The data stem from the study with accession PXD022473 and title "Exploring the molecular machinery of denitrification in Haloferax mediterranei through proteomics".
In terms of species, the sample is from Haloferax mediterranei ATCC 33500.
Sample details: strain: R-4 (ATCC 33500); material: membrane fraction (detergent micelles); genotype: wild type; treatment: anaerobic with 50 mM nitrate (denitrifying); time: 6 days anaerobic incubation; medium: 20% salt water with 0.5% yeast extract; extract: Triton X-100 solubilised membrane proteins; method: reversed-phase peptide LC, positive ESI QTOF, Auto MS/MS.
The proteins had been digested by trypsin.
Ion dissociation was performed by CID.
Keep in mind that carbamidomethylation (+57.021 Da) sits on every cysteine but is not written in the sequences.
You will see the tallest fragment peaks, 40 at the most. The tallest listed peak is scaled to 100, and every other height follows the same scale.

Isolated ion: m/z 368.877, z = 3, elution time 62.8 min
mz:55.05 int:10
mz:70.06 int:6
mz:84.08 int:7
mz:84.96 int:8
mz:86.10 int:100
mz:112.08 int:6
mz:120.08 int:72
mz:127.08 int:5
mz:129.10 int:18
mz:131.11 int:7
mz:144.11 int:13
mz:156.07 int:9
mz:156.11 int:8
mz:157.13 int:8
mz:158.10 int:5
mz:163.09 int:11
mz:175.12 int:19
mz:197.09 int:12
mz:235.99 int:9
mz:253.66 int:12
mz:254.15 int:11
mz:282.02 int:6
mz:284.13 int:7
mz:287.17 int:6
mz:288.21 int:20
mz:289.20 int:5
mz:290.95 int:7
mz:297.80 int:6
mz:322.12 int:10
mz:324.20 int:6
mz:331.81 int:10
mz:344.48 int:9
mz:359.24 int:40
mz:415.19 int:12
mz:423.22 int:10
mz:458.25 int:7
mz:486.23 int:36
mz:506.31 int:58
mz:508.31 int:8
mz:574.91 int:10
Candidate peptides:
1. K(carb)ENALFALR | 80%
Precursor neutral mass: 1103.609 Da
Peak labels: 86.10 -> imm(L/I); 120.08 -> imm(F); 506.31 -> y_4; 359.24 -> y_3; 486.23 -> b_4; 288.21 -> y_2; 175.12 -> y_1; 144.11 -> a_1; 253.66 -> y_4++; 415.19 -> b_3; 458.25 -> y_8-H2O++; 284.13 -> b_2-NH3; 158.10 -> y_1-NH3